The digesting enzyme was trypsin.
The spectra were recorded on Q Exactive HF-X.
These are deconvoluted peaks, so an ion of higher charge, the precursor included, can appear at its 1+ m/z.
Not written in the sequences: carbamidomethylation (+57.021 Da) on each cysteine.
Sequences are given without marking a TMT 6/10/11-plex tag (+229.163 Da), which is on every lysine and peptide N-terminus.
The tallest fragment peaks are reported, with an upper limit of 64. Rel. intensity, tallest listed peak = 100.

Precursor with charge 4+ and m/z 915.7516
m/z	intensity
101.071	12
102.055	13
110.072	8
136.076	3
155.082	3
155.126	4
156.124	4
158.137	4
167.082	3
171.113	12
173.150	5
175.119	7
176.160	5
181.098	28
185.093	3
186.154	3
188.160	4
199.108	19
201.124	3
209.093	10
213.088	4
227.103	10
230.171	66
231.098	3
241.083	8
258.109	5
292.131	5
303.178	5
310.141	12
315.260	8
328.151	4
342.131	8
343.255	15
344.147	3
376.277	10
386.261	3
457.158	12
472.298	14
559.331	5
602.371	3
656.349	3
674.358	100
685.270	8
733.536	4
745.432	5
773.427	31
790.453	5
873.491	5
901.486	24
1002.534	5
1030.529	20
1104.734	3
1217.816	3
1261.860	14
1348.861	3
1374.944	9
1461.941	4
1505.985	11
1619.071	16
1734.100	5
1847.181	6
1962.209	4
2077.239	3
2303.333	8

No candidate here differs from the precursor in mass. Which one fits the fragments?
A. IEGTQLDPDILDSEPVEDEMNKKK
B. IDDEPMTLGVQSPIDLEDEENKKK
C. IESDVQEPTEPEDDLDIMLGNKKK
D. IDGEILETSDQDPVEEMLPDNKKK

C

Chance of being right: 99%
Peaks accounted for: 376.277 y1; 733.536 y2; 1261.860 y5; 1374.944 y6; 1505.985 y7; 1619.071 y8; 1734.100 y9; 1847.181 y10; 1962.209 y11; 2077.239 y12; 2303.333 y14; 343.255 b1; 472.298 b2; 559.331 b3; 674.358 b4; 773.427 b5; 901.486 b6; 1030.529 b7; 656.349 b4-H2O; 315.260 a1; 745.432 a5; 873.491 a6; 1002.534 a7; 171.113 internal LG; 181.098 internal PT-H2O; 199.108 internal PT; 209.093 internal EP-H2O; 213.088 internal TE-H2O; 227.103 internal EP; 231.098 internal TE; 258.109 internal QE; 310.141 internal EPT-H2O; 328.151 internal EPT; 342.131 internal PED; 344.147 internal DDL; 457.158 internal PEDD; 685.270 internal PEDDLD; 101.071 Q immonium; 102.055 E immonium; 230.171 cleaved tag